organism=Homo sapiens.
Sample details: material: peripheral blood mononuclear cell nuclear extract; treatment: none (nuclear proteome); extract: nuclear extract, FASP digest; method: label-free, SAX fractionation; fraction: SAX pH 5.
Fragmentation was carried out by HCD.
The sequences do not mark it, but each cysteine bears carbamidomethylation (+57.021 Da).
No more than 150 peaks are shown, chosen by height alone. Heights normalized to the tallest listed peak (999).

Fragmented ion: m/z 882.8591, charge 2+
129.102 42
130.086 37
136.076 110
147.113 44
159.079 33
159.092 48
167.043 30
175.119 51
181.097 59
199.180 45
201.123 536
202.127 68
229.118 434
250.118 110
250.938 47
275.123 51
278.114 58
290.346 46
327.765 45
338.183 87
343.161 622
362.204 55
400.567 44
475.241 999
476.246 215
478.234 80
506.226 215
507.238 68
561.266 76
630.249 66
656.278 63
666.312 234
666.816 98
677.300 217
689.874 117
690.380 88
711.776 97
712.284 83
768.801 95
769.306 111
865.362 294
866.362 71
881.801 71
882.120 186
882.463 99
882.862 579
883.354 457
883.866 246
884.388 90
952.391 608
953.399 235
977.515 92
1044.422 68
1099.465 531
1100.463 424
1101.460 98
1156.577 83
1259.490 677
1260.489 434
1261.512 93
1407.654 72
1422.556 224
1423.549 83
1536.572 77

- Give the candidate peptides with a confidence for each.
  DLNYCFSGMSDHRY, 0.99

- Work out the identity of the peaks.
  136.076	immonium Y
201.123	a2
202.127	a2 13C
229.118	b2
250.118	int. NY-28
278.114	int. NY
338.183	y2
343.161	b3
475.241	y3
476.246	y3 13C
506.226	b4
630.249	y10(2+)
677.300	y5
711.776	y11(2+)
712.284	y11(2+) 13C
768.801	y12(2+)
769.306	y12(2+) 13C
865.362	y7
866.362	y7 13C
882.862	precursor(2+)
952.391	y8
953.399	y8 13C
1099.465	y9
1100.463	y9 13C
1101.460	y9 13C2
1259.490	y10
1260.489	y10 13C
1422.556	y11
1423.549	y11 13C

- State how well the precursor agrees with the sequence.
  From the calculated m/z, 882.8589, an error of +0.3 ppm follows.